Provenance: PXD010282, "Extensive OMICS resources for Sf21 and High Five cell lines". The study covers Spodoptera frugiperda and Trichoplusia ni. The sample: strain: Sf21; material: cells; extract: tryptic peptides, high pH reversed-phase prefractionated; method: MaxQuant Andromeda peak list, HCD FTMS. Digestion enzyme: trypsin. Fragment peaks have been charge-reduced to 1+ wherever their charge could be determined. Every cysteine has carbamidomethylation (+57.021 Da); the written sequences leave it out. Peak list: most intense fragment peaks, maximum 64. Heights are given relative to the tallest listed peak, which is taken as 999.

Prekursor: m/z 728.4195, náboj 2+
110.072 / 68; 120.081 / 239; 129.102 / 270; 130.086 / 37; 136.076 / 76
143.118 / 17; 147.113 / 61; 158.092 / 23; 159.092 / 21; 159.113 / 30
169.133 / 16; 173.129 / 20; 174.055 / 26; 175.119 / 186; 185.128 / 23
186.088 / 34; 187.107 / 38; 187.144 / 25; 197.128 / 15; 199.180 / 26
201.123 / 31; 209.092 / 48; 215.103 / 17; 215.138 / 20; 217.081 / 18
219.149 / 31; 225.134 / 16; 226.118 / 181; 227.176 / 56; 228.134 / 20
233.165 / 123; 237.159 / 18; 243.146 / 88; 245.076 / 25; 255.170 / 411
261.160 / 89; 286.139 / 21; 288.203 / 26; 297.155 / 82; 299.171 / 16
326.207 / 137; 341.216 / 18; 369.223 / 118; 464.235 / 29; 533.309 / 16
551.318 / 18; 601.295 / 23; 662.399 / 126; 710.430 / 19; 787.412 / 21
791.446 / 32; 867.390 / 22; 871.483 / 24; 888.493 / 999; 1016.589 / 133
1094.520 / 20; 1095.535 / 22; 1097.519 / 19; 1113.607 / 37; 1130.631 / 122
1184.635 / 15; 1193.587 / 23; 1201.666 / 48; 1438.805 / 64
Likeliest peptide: [Formyl]-LLANKPEGGFLIR - 85%
Molecular formula: C67H110N18O18
Calculated mass: 1454.8245 Da
Cleavages seen: 8 of 12
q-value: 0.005
Measured neutral mass: 1454.824 Da
Order taken from the database: L1-L2, G8-L11
Fragment assignments: 120.081 [imm(F)]; 158.092 [y1-NH3]; 175.119 [y1]; 185.128 [internal LA]; 186.088 [internal AN]; 227.176 [a2]; 233.165 [internal FL-CO]; 237.159 [b2-H2O]; 243.146 [internal NK]; 255.170 [b2]; 261.160 [internal FL]; 288.203 [y2]; 299.171 [internal LAN]; 326.207 [b3]; 551.318 [b5-NH3]; 601.295 [internal PEGGFL]; 662.399 [y6]; 791.446 [y7]; 888.493 [y8]; 1016.589 [y9]; 1113.607 [y10-NH3]; 1130.631 [y10]; 1184.635 [y11-NH3]; 1201.666 [y11]